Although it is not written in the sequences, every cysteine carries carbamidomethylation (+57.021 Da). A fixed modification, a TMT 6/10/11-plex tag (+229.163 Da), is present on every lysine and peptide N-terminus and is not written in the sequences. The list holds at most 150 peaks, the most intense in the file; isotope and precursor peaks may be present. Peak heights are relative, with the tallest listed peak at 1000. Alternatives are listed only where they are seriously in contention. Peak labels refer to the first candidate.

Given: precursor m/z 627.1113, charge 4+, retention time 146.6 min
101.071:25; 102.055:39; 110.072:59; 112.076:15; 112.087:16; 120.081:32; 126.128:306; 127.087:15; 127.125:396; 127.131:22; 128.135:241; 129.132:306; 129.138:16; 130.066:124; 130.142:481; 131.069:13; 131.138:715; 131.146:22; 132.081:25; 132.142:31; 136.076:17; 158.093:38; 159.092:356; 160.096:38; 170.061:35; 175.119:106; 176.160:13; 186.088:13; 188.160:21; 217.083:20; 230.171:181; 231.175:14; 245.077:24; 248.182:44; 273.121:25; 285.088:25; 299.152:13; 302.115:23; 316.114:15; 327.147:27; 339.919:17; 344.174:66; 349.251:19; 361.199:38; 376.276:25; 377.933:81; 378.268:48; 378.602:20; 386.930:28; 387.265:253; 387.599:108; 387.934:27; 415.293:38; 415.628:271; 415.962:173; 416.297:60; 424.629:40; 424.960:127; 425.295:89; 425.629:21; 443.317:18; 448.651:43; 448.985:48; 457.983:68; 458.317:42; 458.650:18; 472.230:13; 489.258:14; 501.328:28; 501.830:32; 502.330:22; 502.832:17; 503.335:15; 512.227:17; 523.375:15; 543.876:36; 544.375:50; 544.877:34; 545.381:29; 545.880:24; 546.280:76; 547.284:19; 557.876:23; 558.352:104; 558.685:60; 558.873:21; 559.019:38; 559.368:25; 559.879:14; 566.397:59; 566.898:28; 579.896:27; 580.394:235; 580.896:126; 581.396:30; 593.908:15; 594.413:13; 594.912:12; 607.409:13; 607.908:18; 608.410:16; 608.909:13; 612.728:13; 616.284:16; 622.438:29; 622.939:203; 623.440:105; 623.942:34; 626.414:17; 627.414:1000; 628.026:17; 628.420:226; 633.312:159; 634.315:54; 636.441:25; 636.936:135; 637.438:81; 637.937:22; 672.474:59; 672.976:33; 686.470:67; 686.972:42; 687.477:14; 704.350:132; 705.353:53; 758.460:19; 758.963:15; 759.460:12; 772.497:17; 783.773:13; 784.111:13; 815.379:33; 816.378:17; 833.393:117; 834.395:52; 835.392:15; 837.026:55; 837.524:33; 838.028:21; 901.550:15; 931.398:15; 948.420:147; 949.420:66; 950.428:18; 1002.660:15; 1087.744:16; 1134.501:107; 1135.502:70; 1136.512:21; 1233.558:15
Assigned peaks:
101.071,Q immonium
102.055,E immonium
112.087,R-NH3 immonium
126.128,tag reporter
127.125,tag reporter
127.131,tag reporter
128.135,tag reporter
129.132,tag reporter
129.138,tag reporter
130.142,tag reporter
131.138,tag reporter
131.146,tag reporter
132.142,tag reporter M+1
158.093,y1-NH3+
159.092,W immonium
160.096,W immonium M+1
175.119,y1+
186.088,GQ internal
217.083,DE-CO internal
230.171,cleaved tag
231.175,cleaved tag M+1
245.077,DE internal
273.121,SGQ internal
302.115,WD internal
316.114,DEA internal
344.174,y2-NH3+
349.251,b3+++
361.199,y2+
387.265,b4+++
387.599,b4+++ M+1
387.934,b4+++ M+2
424.960,b5+++
425.295,b5+++ M+1
425.629,b5+++ M+2
457.983,b6+++
458.317,b6+++ M+1
458.650,b6+++ M+2
472.230,y3-NH3+
489.258,y3+
523.375,b3++
546.280,y4+
547.284,y4+ M+1
558.352,b8+++
558.685,b8+++ M+1
559.019,b8+++ M+2
580.394,b4++
580.896,b4++ M+1
581.396,b4++ M+2
616.284,y5-NH3+
633.312,y5+
634.315,y5+ M+1
636.936,b5++
637.438,b5++ M+1
637.937,b5++ M+2
686.470,b6++
686.972,b6++ M+1
687.477,b6++ M+2
704.350,y6+
705.353,y6+ M+1
815.379,y7-H2O+
816.378,y7-H2O+ M+1
833.393,y7+
834.395,y7+ M+1
835.392,y7+ M+2
837.026,b8++
837.524,b8++ M+1
838.028,b8++ M+2
901.550,b9++
931.398,y8-NH3+
948.420,y8+
949.420,y8+ M+1
950.428,y8+ M+2
1134.501,y9+
1135.502,y9+ M+1
1136.512,y9+ M+2
1233.558,y10+
Plausible peptides:
- KKTNLVWDEASGQWR 0.99
Mods: only the fixed ones
Chemical formula: C105[13C]12H184N27[15N]3O30
Calculated mass: 2504.4108 Da
Mass error: +2.1 ppm
Bonds covered: 12 of 14
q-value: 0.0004
Protein: Ribosome biogenesis regulatory protein homolog (Rrs1, Q9CYH6)
Neutral mass: 2504.416 Da
Order not shown by the fragments: K1-T3

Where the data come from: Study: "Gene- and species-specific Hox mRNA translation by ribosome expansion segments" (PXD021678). Origin (species): Mus musculus. Experimental condition: strain: C3H/10T1/2; material: cell lysate; extract: 4xS1m aptamer RNA pulldown, RNase A eluate. The digestion used trypsin. Data were collected with HCD fragmentation on LTQ Orbitrap Elite.